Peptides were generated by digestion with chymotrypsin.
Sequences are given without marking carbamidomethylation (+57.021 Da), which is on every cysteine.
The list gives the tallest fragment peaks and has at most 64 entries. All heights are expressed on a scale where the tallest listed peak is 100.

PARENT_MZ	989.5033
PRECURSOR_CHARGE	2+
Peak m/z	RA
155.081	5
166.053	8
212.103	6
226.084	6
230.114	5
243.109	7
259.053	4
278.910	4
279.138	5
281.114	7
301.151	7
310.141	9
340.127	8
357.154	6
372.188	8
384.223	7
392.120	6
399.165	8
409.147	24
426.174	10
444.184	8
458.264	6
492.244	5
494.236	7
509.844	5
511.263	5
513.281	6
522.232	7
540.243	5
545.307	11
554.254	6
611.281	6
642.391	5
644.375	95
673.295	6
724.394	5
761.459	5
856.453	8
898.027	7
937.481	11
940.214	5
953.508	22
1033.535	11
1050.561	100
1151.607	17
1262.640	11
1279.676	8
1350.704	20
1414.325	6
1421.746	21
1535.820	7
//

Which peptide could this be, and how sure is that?
QNNSIAAQTPPPDVRQEL
Estimated probability: 0.99
Competing matches: n/a

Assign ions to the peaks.
* 212.103 = internal QT-H2O
* 226.084 = b_2-NH3
* 230.114 = internal QT
* 243.109 = b_2
* 301.151 = internal AQT
* 310.141 = internal PPD
* 340.127 = b_3-NH3
* 357.154 = b_3
* 372.188 = internal AAQT
* 384.223 = internal IAAQ
* 426.174 = b_4-H2O
* 444.184 = b_4
* 513.281 = internal VRQE
* 540.243 = b_5-NH3
* 545.307 = y_4
* 611.281 = b_6-NH3
* 644.375 = y_5
* 856.453 = y_7
* 953.508 = y_8
* 1033.535 = y_9-NH3
* 1050.561 = y_9
* 1151.607 = y_10
* 1262.640 = y_11-NH3
* 1279.676 = y_11
* 1350.704 = y_12
* 1421.746 = y_13

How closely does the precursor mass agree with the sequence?
Against the calculated m/z of 989.5031, the error is +0.2 ppm.

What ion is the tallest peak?
The peak at m/z 1050.561 belongs to y_9, i.e. the last 9 residues (PPPDVRQEL), charge 1+.